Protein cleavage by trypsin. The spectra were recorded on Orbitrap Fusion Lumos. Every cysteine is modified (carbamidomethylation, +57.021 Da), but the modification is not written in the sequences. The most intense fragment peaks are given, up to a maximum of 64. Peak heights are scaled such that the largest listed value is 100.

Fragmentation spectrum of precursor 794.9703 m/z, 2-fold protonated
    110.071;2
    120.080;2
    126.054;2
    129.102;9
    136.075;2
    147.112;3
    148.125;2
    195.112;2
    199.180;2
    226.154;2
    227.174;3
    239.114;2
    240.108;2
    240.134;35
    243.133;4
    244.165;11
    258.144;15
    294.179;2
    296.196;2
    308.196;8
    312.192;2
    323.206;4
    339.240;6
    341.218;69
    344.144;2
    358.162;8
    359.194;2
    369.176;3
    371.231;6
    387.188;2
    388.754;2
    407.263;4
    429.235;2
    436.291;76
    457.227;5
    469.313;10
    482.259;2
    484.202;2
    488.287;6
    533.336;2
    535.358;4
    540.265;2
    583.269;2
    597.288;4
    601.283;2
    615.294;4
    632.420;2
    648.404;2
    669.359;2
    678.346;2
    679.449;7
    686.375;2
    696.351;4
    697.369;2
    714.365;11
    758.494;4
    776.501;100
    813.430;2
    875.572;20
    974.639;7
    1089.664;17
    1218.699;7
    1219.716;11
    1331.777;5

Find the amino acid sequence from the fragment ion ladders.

Taking the precursor at m/z 794.9703 with its charge of 2+, we get a neutral mass of 1587.926 Da.

y ions in order from the C-terminus, measured from water plus a proton (19.018):
y1 147.112: +128.094 = K
y2 244.165: +97.053 = P
y3 341.218: +97.053 = P
y4 469.313: +128.095 = K
y6 679.449: +210.136 = maybe L/I + P; order not shown
y7 776.501: +97.052 = P
y8 875.572: +99.071 = V
y9 974.639: +99.067 = V
y10 1089.664: +115.025 = D
y11 1218.699: +129.035 = E
From the last y ion to the whole peptide (MH+): 370.23 = a gap, left open

Series: b; read from: N-terminus; start: a proton (1.007):
b? 258.144: +257.137 = maybe E + K, or R + T; order not shown
b? 371.231: +113.087 = L/I
b? 615.294: +244.063 = maybe D + E; order not shown
b? 714.365: +99.071 = V
b? 813.430: +99.065 = V

Together the steps give <gap 257.137>LEDVVP<gap 210.136>KPPK, with each open stretch written as its mass. Each L may be isoleucine.

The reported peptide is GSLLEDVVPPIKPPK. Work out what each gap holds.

GSL weighs 257.138, for the gap of 257.137.
PI weighs 210.137, for the gap of 210.136.
Peptide mass: 1587.924 Da (calculated).

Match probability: 99%
Labelled peaks: 147.112 = y1 | 244.165 = y2 | 341.218 = y3 | 469.313 = y4 | 679.449 = y6 | 776.501 = y7 | 388.754 = y7^2+ | 875.572 = y8 | 974.639 = y9 | 1089.664 = y10 | 1218.699 = y11 | 258.144 = b3 | 371.231 = b4 | 615.294 = b6 | 714.365 = b7 | 813.430 = b8 | 129.102 = y1-18 | 226.154 = y2-18 | 323.206 = y3-18 | 240.134 = b3-18 | 482.259 = b5-18 | 597.288 = b6-18 | 696.351 = b7-18 | 686.375 = a7 | 195.112 = int(PP) | 199.180 = int(LL-28) | 227.174 = int(LL) | 243.133 = int(LE) | 294.179 = int(VPP) | 296.196 = int(VVP) | 308.196 = int(PPI) | 339.240 = int(PIK) | 344.144 = int(EDV) | 358.162 = int(LED) | 407.263 = int(VPPI) | 436.291 = int(PPIK) | 457.227 = int(LEDV)